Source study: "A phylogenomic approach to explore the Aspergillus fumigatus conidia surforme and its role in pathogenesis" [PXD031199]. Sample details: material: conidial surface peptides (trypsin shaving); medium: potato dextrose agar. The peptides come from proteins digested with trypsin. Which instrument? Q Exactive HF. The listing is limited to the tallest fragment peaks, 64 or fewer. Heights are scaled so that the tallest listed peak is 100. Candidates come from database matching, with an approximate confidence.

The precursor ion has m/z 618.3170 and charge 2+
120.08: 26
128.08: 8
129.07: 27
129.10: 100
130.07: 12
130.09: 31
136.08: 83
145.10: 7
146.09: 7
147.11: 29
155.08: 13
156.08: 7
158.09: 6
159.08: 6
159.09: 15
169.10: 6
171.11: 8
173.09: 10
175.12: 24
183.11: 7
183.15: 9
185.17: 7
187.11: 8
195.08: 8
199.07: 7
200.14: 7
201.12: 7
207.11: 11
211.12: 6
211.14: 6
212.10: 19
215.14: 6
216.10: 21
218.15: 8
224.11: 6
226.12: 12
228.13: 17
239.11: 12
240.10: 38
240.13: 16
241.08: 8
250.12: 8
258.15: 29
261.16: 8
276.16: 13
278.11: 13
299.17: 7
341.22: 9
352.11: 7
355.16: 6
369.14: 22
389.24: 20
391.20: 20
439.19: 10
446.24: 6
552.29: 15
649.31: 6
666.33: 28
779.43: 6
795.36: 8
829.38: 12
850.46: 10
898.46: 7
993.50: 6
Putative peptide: QQEALNYLEK, probability 99%
Mods: none
Chemical formula: C54H86N14O19
Precursor mass error: +0.1 ppm
Bonds covered: 6 of 9
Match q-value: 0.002
Precursor neutral mass: 1234.619 Da
Residues the ladder does not order: Q1-E3, L5-N6
Fragment matches:
129.10 → y1-H2O
130.09 → y1-NH3
136.08 → Y immonium
147.11 → y1
239.11 → b2-H2O
240.10 → b2-NH3
258.15 → y2-H2O
276.16 → y2
299.17 → int ALN
369.14 → b3-NH3
389.24 → y3
391.20 → int LNY
439.19 → b4-H2O
552.29 → y4
779.43 → y6
829.38 → b7-H2O
850.46 → y7